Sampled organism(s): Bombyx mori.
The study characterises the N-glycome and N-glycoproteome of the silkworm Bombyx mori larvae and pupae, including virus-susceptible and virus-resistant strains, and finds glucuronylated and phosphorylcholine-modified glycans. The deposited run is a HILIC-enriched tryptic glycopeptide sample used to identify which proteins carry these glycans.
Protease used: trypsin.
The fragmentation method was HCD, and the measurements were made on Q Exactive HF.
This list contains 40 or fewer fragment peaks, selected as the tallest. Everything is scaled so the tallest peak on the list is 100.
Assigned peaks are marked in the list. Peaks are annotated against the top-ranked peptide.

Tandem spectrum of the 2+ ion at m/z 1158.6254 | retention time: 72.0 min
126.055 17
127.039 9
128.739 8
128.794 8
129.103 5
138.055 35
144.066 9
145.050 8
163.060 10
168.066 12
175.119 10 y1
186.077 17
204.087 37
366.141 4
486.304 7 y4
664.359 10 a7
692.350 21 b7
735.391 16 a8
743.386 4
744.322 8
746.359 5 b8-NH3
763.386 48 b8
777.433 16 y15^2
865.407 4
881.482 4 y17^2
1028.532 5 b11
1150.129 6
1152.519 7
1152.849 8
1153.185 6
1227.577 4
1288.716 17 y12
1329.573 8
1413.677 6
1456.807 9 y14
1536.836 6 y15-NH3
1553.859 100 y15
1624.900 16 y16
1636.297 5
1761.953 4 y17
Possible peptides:
* VQAAGQHAPPAPQHQGLAAPTLR, probability 90%
Modified residues: none | Elemental formula: C101H162N34O29 | Calculated monoisotopic mass: 2315.2247 Da | Precursor mass error: +5.0 ppm | Cleavages seen: 7 of 22 | Measured neutral mass: 2315.236 Da | Residues the ladder does not order: V1-Q6, P10-A11, P12-A19, P20-L22